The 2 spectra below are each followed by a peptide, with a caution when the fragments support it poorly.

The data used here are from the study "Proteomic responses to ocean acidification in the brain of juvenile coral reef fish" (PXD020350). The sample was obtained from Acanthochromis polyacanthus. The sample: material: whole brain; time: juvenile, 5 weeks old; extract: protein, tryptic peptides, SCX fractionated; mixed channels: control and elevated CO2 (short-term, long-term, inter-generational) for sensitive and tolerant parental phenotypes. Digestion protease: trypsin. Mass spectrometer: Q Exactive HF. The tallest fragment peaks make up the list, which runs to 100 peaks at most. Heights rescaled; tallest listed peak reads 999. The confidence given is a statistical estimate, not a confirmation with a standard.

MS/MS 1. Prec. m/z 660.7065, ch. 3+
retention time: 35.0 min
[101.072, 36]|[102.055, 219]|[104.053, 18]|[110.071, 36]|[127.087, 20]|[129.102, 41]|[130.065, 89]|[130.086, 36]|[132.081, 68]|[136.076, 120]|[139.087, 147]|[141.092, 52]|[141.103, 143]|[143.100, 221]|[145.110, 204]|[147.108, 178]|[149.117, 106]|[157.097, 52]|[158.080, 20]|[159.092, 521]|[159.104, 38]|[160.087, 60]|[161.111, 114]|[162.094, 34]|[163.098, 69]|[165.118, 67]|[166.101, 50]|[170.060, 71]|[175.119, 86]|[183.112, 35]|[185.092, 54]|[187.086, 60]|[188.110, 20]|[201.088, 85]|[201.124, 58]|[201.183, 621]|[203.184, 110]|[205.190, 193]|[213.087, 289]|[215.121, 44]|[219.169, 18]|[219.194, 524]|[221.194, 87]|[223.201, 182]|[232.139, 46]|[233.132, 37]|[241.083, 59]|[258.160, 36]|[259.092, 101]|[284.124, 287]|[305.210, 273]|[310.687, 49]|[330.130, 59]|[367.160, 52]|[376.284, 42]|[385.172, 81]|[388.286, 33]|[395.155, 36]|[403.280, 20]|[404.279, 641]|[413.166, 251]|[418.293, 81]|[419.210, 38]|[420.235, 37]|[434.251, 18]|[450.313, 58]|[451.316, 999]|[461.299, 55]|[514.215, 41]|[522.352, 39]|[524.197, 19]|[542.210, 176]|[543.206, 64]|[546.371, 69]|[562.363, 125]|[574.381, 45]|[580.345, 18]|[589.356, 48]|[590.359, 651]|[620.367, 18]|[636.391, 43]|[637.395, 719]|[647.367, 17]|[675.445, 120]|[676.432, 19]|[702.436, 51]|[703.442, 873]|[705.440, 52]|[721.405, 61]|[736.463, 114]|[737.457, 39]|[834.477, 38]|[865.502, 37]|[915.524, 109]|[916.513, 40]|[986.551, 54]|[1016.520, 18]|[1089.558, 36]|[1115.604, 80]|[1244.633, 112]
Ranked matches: {"[+304.2054]-VWIPDAEEVWK[+304.2054]": "80%", "[+304.2054]-VWLPDAEEVWK[+304.2054]": "15%"}
Leucine and isoleucine cannot be told apart here.
Fragment ions, assuming the first: 451.316: y1; 637.395: y2; 736.463: y3; 865.502: y4; 404.279: b1; 590.359: b2; 703.442: b3; 915.524: b5; 986.551: b6; 1115.604: b7; 1244.633: b8; 620.367: y2-NH3; 310.687: y2-NH3 2+; 376.284: a1; 562.363: a2; 675.445: a3; 185.092: internal PD-CO; 201.088: internal AE; 213.087: internal PD; 241.083: internal EE-H2O; 259.092: internal EE; 284.124: internal PDA; 330.130: internal AEE; 413.166: internal PDAE; 542.210: internal PDAEE; 102.055: immonium E; 159.092: immonium W; 305.210: tag ion

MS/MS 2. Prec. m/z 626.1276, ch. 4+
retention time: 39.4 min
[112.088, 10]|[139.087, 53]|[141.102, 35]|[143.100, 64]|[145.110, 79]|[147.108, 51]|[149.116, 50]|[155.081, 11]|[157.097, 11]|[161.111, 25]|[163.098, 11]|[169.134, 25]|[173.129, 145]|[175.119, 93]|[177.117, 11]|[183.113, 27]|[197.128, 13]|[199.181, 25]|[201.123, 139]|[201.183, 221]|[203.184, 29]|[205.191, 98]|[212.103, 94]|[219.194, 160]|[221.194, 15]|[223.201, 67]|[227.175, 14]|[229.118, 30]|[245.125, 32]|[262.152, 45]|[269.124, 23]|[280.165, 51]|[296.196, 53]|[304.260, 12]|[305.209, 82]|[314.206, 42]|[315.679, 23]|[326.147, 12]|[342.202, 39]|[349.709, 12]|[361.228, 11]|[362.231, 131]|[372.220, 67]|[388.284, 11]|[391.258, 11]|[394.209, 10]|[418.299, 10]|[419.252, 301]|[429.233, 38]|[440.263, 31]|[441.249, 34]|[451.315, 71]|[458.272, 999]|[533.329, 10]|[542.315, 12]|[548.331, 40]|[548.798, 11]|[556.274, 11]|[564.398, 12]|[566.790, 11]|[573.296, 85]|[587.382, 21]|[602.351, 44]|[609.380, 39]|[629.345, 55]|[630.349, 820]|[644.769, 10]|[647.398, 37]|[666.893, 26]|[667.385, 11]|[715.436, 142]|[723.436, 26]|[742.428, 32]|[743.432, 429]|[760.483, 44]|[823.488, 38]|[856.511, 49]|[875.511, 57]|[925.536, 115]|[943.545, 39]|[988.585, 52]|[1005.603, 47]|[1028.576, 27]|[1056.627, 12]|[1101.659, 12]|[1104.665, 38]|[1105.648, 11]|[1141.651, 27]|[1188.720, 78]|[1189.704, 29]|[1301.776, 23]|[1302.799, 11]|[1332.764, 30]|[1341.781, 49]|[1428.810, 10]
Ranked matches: {"[+304.2054]-GGPNIISLIDIVK[+304.2054]DPVSR": "50%", "[+304.2054]-GGPNIISLLDIVK[+304.2054]DPVSR": "50%"}
Leucine and isoleucine cannot be told apart here.
Fragment ions, assuming the first: 175.119: y1; 262.152: y2; 458.272: y4; 573.296: y5; 1005.603: y6; 1104.665: y7; 609.380: y8 2+; 1332.764: y9; 666.893: y9 2+; 723.436: y10 2+; 823.488: y12 2+; 362.231: b1; 419.252: b2; 630.349: b4; 743.432: b5; 856.511: b6; 943.545: b7; 1056.627: b8; 245.125: y2-NH3; 440.263: y4-H2O; 441.249: y4-NH3; 556.274: y5-NH3; 988.585: y6-NH3; 1428.810: y10-NH3; 925.536: b7-H2O; 391.258: a2; 602.351: a4; 715.436: a5; 155.081: internal GP; 169.134: internal PV-CO; 173.129: internal IS-CO; 183.113: internal IS-H2O; 197.128: internal PV; 199.181: internal II-CO; 201.123: internal IS; 212.103: internal PN; 227.175: internal II; 229.118: internal ID; 269.124: internal GPN; 296.196: internal IIS-H2O; 314.206: internal IIS; 342.202: internal LID; 429.233: internal SLID; 548.331: internal K[+304.2054]D; 647.398: internal VK[+304.2054]D; 760.483: internal DIVK[+304.2054]; 112.088: immonium R-NH3; 305.209: tag ion